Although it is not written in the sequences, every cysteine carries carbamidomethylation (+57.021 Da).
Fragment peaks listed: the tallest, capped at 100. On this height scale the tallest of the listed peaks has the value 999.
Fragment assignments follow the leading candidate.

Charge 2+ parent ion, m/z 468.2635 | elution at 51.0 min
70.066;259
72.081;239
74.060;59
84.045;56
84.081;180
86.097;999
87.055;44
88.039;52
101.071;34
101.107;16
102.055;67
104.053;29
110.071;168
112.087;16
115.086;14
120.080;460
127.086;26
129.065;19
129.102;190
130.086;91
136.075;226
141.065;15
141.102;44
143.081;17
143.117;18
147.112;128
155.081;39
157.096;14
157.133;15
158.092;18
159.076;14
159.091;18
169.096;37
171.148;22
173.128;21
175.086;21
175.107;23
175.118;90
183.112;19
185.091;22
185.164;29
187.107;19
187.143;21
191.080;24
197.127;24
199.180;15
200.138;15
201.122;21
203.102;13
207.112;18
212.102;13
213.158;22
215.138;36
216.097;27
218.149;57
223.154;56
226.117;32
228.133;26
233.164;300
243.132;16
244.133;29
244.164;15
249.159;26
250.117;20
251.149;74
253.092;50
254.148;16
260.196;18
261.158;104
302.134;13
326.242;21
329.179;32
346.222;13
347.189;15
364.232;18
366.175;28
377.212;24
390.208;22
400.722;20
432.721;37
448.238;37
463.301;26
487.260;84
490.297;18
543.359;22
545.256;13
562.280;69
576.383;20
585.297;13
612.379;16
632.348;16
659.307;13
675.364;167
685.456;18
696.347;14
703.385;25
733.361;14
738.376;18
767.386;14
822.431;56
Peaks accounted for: 147.112 y1, 218.149 y2, 347.189 y3, 448.238 y4, 562.280 y5, 675.364 y6, 822.431 y7, 261.158 b2, 129.102 y1-18, 130.086 y1-17, 200.138 y2-18, 201.122 y2-17, 329.179 y3-18, 545.256 y5-17, 233.164 a2, 216.097 int(NT), 228.133 int(LN), 302.134 int(TEA), 74.060 imm(T), 84.045 imm(E-18), 84.081 imm(K-17), 86.097 imm(L/I), 87.055 imm(N), 101.107 imm(K), 102.055 imm(E), 120.080 imm(F)
Peptide call: LFLNTEAK
Est. probability: 99%
Elemental formula: C43H70N10O13 | Error: +0.1 ppm | Matched intensity: 55% | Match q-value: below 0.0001 | Protein: Vitellogenin domain-containing protein (apobb.1, A0A671W886) | Protein's organism: Sparus aurata | Precursor neutral mass: 934.512 Da
Probable second peptide in the scan: HLIVLVNK (2+), giving 251.149 b2, 364.232 b3, 463.301 b4, 576.383 b5, 685.456 y6

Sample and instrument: Taxonomy: Sparus aurata. Recorded for this sample: material: skin mucus; treatment: hypoxia. Digestion was done with trypsin. Instrument | Q Exactive.